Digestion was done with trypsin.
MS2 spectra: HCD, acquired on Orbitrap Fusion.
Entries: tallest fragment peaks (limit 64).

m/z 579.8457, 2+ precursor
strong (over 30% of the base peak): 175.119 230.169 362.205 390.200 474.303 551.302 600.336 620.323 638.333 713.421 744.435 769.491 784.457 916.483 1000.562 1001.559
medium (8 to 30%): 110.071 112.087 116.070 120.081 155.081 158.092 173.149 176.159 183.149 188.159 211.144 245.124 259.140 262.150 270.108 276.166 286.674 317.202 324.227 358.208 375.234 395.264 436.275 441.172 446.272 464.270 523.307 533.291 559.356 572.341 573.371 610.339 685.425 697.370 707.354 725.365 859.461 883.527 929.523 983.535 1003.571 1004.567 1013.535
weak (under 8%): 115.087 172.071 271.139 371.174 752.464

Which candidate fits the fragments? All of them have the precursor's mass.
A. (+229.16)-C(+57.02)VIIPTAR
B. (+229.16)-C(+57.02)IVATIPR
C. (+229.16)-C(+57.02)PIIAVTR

C, which is (+229.16)-C(+57.02)PIIAVTR. Compare the matched b and y ions: 3 for A, 3 for B and 11 for C.

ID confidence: confident
Marked peaks: y1 (175.119) | y2 (276.166) | y3 (375.234) | y4 (446.272) | y5 (559.356) | y7 (769.491) | b1 (390.200) | b3 (600.336) | b4 (713.421) | b5 (784.457) | b6 (883.527) | y1-NH3 (158.092) | y2-NH3 (259.140) | y3-NH3 (358.208) | y7-NH3 (752.464) | a1 (362.205) | a3 (572.341) | a4 (685.425) | int. PII (324.227) | int. PIIA (395.264) | imm(R-NH3) (112.087) | cleaved tag (230.169)